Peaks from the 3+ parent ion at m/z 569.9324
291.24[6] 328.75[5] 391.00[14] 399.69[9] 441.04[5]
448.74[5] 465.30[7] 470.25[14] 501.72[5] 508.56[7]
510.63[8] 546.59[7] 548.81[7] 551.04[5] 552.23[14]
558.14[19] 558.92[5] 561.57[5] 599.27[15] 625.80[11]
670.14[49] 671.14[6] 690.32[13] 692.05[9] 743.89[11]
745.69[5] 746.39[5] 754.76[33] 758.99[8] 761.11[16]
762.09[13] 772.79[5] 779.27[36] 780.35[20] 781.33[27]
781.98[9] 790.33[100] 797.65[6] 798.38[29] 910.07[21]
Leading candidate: KAEEFSSMQAEWHK
Reliability: 99%
Elemental formula: C75H110N20O24S
Theoretical neutral mass: 1706.7723 Da
Precursor error: +1.8 ppm
Intensity explained: 65%
Bond coverage: 11 of 13
Residues the ladder does not order: W12-K14
Peak assignments: y13^2 = 790.33, y5 = 670.14, b7 = 779.27, y12^2 = 754.76, y6 = 798.38, b7 iso1 = 780.35, y4 = 599.27, y3 = 470.25, y9^2 = 552.23, y11^2 = 690.32, y10^2 = 625.80, y6^2 = 399.69, b6 = 692.05, b9-H2O^2 = 510.63, y7^2 = 465.30, y8^2 = 508.56, y5 iso1 = 671.14, b4-NH3 = 441.04

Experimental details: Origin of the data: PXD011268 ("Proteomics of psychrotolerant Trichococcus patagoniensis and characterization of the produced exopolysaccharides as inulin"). The biological source of the sample is Trichococcus patagoniensis. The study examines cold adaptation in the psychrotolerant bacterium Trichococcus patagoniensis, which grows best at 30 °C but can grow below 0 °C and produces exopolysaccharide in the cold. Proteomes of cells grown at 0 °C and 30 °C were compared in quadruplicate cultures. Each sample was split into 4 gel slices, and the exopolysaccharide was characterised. Sample conditions: strain: DSM 18806T; material: cells; treatment: growth at 30 °C; extract: French press lysate, in-gel tryptic digest; fraction: gel slice b. Protein cleavage by trypsin. For these measurements the instrument was LTQ Orbitrap and fragmentation was done by CID. Fragments were measured at unit resolution, so match them within 0.5 m/z.